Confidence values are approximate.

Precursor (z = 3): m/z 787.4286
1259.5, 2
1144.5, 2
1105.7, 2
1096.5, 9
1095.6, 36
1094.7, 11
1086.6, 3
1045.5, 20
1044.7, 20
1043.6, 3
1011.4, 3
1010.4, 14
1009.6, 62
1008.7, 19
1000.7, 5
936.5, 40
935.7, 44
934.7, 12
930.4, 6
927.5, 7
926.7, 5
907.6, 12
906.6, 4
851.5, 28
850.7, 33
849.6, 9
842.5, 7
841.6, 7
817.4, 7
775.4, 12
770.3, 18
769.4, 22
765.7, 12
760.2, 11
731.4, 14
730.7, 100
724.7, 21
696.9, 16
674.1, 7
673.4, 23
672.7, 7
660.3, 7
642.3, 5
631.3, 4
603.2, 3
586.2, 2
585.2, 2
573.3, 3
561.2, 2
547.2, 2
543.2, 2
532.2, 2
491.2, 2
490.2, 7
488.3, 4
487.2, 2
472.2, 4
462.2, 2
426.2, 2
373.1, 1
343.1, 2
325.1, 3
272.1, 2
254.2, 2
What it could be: {"AVTAM[+15.9949]GILNTIDTLLSVVEDHK[+4.0251]": "almost certain"}
Modified residues: oxidation on M5 and a SILAC label on K22
Elemental formula: C102H170[2H]4N26O35S
Monoisotopic mass: 2359.2607 Da
Share of listed intensity explained: 49%
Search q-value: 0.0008
Protein: Importin-7 (IPO7, O95373)
Position in protein: 605-626
Protein's organism: Homo sapiens
Explained peaks: {"b4-H2O": 325.1, "b5-H2O": 472.2, "b5": 490.2, "b5 iso1": 491.2, "y4": 532.2, "b6": 547.2, "y5": 631.3, "b7-H2O": 642.3, "b7": 660.3, "y18+++": 673.4, "y6 or y20+++": 730.7, "y7": 817.4, "y15++": 850.7, "y16++": 907.6, "y8": 930.4, "y17++": 935.7, "y18-H2O++": 1000.7, "y18++": 1009.6, "y9": 1043.6, "y20-H2O++": 1086.6, "y20++": 1095.6}

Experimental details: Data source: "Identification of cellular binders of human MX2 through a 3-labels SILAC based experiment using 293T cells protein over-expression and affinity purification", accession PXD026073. The sample originates from Homo sapiens. SILAC-labelled 293T cells transfected with tagged constructs; streptavidin affinity purification; pooled samples on SDS-PAGE, in-gel trypsin digestion; nanoLC C18 reversed phase, Orbitrap Velos Pro, data-dependent Top20 CID. Sample conditions: strain: 293T; material: cell lysate; extract: streptavidin affinity purification. Peptides were generated by digestion with trypsin. Recorded on LTQ Orbitrap Velos. The fragment scans are low resolution (about ±0.5 m/z).